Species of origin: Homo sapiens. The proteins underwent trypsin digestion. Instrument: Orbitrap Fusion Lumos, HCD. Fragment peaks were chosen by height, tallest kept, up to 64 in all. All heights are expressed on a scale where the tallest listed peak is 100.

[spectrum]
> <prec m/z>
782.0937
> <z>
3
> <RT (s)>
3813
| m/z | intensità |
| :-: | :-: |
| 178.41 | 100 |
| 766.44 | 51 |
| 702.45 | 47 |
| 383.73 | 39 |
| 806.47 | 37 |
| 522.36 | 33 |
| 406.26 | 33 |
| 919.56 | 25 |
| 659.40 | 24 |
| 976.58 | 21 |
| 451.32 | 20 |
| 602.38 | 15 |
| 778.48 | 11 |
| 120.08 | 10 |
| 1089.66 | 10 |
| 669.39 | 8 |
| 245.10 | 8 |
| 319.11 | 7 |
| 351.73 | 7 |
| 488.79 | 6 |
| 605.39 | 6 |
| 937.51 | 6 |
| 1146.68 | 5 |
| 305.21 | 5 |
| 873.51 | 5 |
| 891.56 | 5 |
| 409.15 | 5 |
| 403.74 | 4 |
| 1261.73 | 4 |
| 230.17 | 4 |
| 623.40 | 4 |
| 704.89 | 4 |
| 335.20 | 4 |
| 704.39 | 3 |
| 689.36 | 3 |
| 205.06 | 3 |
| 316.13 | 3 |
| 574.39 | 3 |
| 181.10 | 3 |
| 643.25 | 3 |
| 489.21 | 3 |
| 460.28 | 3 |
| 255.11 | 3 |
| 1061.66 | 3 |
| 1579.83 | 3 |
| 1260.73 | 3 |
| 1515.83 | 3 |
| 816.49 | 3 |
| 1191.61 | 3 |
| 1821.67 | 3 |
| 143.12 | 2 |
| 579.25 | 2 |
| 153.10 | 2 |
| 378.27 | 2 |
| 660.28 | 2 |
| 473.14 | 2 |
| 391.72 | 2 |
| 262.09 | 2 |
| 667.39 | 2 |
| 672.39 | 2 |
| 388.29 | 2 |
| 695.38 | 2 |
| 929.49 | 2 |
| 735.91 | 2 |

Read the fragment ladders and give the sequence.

The precursor m/z of 782.0937 at charge 3+ translates to a neutral mass of 2343.259 Da.

y series, C-terminal end first, starting from the mass of water plus a proton (19.018):
y1 451.32: +432.30 = K(+304.21)
y2 522.36: +71.04 = A
y3 669.39: +147.03 = M(+15.99)
y4 766.44: +97.05 = P
y6 937.51: +171.07 = a gap that could be G + N
Last y ion to MH+: 1406.76 = residues not identified by this step

Series: b; read from: N-terminus; start: a proton (1.007):
b1 406.26: +405.25 = T with the terminal +304.21
b3 602.38: +196.12 = a gap that could be P + V
b4 659.40: +57.02 = G
b5 806.47: +147.07 = F
b6 919.56: +113.09 = L/I
b7 976.58: +57.02 = G
b8 1089.66: +113.08 = L/I
b9 1146.68: +57.02 = G
b10 1260.73: +114.05 = N

Joining the ladders at b 1260.73 and y 937.51: 147.03 = M(+15.99)

Sequence with mass gaps: [TMTpro]-T(196.12 Da)GFLGLGNM[Oxidation](171.07 Da)PM[Oxidation]AK[TMTpro]. I and L are not distinguished.

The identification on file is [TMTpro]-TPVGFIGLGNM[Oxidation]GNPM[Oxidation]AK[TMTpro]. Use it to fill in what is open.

196.12 = PV (calculated 196.121)
171.07 = GN (calculated 171.064)
Peptide mass: 2343.258 Da (calculated).

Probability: 99%
Annotation: 120.08 (immonium F), 205.06 (M[Oxidation]G internal), 245.10 (PM[Oxidation] internal), 262.09 (NM[Oxidation] internal), 305.21 (intact tag), 316.13 (PM[Oxidation]A internal), 319.11 (GNM[Oxidation] internal), 335.20 (y3(2+)), 351.73 (y4-CH4SO(2+)), 378.27 (a1), 383.73 (y4(2+)), 406.26 (b1), 451.32 (y1), 522.36 (y2), 574.39 (a3), 602.38 (b3), 605.39 (y3-CH4SO), 659.40 (b4), 669.39 (y3), 702.45 (y4-CH4SO), 766.44 (y4), 778.48 (a5), 806.47 (b5), 816.49 (y5-CH4SO), 873.51 (y6-CH4SO), 891.56 (a6), 919.56 (b6), 937.51 (y6), 976.58 (b7), 1061.66 (a8), 1089.66 (b8), 1146.68 (b9), 1191.61 (y9-CH4SO), 1260.73 (b10), 1261.73 (b10 13C)